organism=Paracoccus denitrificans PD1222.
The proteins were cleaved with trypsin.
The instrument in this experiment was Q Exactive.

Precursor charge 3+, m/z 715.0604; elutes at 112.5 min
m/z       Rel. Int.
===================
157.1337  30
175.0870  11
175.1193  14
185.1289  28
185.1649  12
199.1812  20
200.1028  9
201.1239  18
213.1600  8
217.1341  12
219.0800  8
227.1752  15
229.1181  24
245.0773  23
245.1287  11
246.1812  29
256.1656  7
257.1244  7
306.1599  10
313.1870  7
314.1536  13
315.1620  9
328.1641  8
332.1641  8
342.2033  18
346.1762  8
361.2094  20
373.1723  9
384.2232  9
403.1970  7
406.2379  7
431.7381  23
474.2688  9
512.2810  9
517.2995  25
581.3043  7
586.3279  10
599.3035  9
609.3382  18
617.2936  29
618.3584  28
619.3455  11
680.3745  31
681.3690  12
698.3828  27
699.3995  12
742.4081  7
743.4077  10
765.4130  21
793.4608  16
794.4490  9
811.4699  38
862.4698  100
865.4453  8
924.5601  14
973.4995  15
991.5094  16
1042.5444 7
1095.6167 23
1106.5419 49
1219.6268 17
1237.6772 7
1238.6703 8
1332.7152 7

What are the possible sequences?
ALAQGASVILLDEPFTGVDVK
Probability: 99%
Lower-ranked matches: none in contention

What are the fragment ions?
y2 246.1812
y3 361.2094
y5 517.2995
y7 765.4130
y8 862.4698
y8²⁺ 431.7381
y9 991.5094
y10 1106.5419
y11 1219.6268
y12 1332.7152
b2 185.1289
b3 256.1656
b4 384.2232
b6 512.2810
b8 698.3828
b9 811.4699
b10 924.5601
y9-H2O 973.4995
b7-H2O 581.3043
b8-H2O 680.3745
b8-NH3 681.3690
b9-H2O 793.4608
b9-NH3 794.4490
a2 157.1337
int VI-CO 185.1649
int IL-CO 199.1812
int AQ 200.1028
int LD-CO 201.1239
int VI 213.1600
int PF-CO 217.1341
int IL 227.1752
int LD 229.1181
int DE 245.0773
int PF 245.1287
int AQG 257.1244
int LAQ 313.1870
int AQGA 328.1641
int LLD 342.2033
int PFT 346.1762
int TGVD 373.1723
int PFTG 403.1970
int PFTGVD 617.2936

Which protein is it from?
ABC transporter related protein (Pden_1258, A1B1G9), residues 156 to 176.

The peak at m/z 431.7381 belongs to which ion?
The ion at m/z 431.7381 is y8²⁺, corresponding to the last 8 residues (PFTGVDVK), charge 2+.

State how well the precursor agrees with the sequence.
theoretical_mz=715.0597; error=+1.0 ppm.